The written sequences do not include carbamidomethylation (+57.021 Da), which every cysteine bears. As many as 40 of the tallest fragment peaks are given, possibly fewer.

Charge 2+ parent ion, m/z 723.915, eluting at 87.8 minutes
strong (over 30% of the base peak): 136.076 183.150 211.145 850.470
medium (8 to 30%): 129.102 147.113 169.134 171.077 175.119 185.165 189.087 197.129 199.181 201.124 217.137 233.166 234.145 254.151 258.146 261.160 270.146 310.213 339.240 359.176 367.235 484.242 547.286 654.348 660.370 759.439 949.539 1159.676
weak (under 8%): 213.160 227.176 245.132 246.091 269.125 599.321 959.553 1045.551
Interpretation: TSVPLVPVGISYSK
Probability: 0.99
Modifications: none; Bonds covered: 8 of 13; From protein: DUF374 domain-containing protein (HMPREF0397_1748, D5REW3); Position in protein: 138-151; Order not shown by the fragments: T1-S2, P4-L5, P7-V8, G9-I10, S11-Y12
Peak labels: y8 850.470, int. PL 211.145, int. PL-CO 183.150, immonium Y 136.076, y1-H2O 129.102, y11 1159.676, int. VPL 310.213, y4 484.242, y6 654.348, int. VP-CO 169.134, y9 949.539, y2 234.145, b3-H2O 270.146, y1 147.113, b2 189.087, int. PVG 254.151, b2-H2O 171.077, int. LV-CO 185.165, int. PVGI 367.235, int. VP 197.129, int. GIS 258.146, int. IS 201.124, int. LV 213.160
Looks chimeric with: LMNMSIVIANTNK (2+, m/z 724.88): b2 245.132, b3 359.176, y5 547.286, y6 660.370, y7 759.439, y9 959.553

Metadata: Organism: Fusobacterium nucleatum subsp. nucleatum ATCC 23726. Sample details: strain: ATCC 23726; material: cells; genome: NZ_CP028109.1. Digestion of the proteins employed trypsin. Setup: Orbitrap Fusion, HCD.